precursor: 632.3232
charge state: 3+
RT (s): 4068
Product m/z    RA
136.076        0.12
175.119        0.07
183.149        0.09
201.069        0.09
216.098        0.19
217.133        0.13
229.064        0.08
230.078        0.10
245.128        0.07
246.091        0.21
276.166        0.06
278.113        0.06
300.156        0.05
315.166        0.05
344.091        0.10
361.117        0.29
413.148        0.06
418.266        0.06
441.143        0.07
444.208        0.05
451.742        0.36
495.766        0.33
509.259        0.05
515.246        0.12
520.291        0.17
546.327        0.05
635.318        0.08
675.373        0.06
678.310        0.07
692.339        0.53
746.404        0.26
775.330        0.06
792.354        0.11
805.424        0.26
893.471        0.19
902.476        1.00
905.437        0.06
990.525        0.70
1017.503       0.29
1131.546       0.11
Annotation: 418.266 (y4); 546.327 (y5); 675.373 (y6); 746.404 (y7); 893.471 (y8); 990.525 (y9); 495.766 (y9^2); 216.098 (b2); 315.166 (b3); 444.208 (b4); 515.246 (b5); 678.310 (b6); 792.354 (b7); 905.437 (b8); 775.330 (b7-NH3); 1131.546 (b10-H2O); 300.156 (internal-VEA); 136.076 (imm(Y))
Matches:
  SQVEAYNIPFAEQTGIK [0.99]
Mods: none; Formula: C85H131N21O28; Theoretical neutral mass: 1893.9472 Da; Error: +0.3 ppm; Protein match: Polyamine ABC trasnporter, periplasmic polyamine-binding protein (Pden_2151, A1B3Z9); Species: Paracoccus denitrificans; Observed mass: 1893.948 Da

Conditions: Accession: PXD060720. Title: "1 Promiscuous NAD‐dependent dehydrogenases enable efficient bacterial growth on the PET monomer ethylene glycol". Taxonomy: Paracoccus denitrificans SD1. Experimental condition: material: cells. Protease: trypsin. The spectra come from Orbitrap Exploris 480, and fragmentation was by HCD.